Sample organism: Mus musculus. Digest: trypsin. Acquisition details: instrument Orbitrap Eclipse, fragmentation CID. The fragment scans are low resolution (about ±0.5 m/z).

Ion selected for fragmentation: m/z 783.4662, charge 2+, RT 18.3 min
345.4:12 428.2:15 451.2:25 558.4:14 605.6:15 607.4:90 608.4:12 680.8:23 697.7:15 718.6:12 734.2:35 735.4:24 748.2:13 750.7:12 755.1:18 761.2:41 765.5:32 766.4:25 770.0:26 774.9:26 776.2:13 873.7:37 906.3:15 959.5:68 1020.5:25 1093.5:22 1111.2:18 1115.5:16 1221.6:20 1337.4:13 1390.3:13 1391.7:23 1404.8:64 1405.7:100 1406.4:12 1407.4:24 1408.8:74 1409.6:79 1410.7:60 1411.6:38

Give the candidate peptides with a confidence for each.
1) (+304.21)-LQNPSDRK(+304.21), probability 0.95

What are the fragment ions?
y1 +K(+304.21) = 451.2, y2 +R = 607.4, y5 +PSD = 906.3, y6 +N = 1020.5, b6 = 959.5, b7 +R = 1115.5, b7++ = 558.4, y2 M+1 = 608.4

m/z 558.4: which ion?
m/z 558.4 is identified as b7++, representing the first 7 residues (LQNPSDR), charge 2+.

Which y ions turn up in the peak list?
y1, y2, y5 and y6.

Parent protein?
Vesicle-associated membrane protein-associated protein A (Vapa, Q9WV55), residues 39 to 46.

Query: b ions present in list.
b6 and b7.